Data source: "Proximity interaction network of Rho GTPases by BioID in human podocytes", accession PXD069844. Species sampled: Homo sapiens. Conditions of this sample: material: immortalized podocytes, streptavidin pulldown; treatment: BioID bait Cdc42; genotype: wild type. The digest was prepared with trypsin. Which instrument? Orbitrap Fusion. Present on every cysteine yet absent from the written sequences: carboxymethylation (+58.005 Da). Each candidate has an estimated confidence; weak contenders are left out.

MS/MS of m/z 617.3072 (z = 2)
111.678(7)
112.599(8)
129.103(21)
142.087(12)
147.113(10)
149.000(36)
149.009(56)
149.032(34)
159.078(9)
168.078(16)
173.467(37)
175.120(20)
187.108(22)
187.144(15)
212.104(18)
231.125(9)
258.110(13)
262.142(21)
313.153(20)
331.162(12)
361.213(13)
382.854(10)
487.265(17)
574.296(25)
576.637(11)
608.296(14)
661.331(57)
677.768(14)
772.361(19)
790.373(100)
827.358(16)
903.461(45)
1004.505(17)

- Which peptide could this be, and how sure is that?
  ASATLESSSGPAR
Probability: 99%

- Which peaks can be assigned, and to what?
  - 159.078: b2
- 175.120: y1
- 212.104: b3-H2O
- 313.153: b4-H2O
- 331.162: b4
- 487.265: y5
- 574.296: y6
- 661.331: y7
- 772.361: y8-H2O
- 790.373: y8
- 903.461: y9
- 1004.505: y10

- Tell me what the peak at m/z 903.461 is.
  The signal at m/z 903.461 corresponds to y9, namely the last 9 residues (LESSSGPAR), charge 1+.

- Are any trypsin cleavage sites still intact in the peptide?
  None were missed.